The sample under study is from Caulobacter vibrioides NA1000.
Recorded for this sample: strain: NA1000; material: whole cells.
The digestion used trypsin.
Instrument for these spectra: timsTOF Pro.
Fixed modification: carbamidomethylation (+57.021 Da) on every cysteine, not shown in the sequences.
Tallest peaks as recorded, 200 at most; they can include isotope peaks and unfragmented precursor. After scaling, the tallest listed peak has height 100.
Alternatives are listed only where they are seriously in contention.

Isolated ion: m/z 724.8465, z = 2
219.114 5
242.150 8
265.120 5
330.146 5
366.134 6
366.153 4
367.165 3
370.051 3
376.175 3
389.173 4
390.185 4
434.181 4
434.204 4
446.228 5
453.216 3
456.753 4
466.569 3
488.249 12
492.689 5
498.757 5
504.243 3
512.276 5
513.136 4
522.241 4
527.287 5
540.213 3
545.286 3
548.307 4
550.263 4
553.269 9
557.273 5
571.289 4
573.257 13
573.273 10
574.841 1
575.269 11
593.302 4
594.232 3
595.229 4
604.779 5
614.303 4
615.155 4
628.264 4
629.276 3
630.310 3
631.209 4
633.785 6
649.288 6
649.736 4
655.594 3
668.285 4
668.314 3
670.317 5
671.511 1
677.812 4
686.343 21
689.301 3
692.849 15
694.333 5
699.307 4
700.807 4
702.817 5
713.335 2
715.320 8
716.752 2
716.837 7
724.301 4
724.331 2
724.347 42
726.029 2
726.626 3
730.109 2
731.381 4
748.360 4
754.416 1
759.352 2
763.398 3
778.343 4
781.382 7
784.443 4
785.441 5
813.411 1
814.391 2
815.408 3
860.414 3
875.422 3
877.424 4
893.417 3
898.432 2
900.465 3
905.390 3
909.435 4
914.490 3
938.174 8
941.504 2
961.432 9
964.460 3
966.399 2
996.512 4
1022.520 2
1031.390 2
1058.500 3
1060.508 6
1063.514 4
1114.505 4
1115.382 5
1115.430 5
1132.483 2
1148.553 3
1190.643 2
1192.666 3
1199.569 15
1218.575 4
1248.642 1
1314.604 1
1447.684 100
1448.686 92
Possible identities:
- ALGM[Oxidation]VM[Oxidation]QLPEGDR (prob. 0.90)
Formula: C59H101N17O21S2
Calculated mass: 1447.6799 Da
Share of listed intensity explained: 24%
Protein: ATP-dependent zinc metalloprotease FtsH (ftsH, B8H444)
Species: Caulobacter vibrioides
Order not fixed by the main ion series: A1-G3, P9-R13
Assigned peaks: y5+ = 573.257 | y6+ = 686.343 | y7+ = 814.391 | y8+ = 961.432 | y9+ = 1060.508 | b3+ = 242.150 | b5+ = 488.249 | y3-NH3+ = 330.146 | y9-NH3++ = 522.241 | b6-CH4SO+ = 571.289 | precursor+ = 1448.686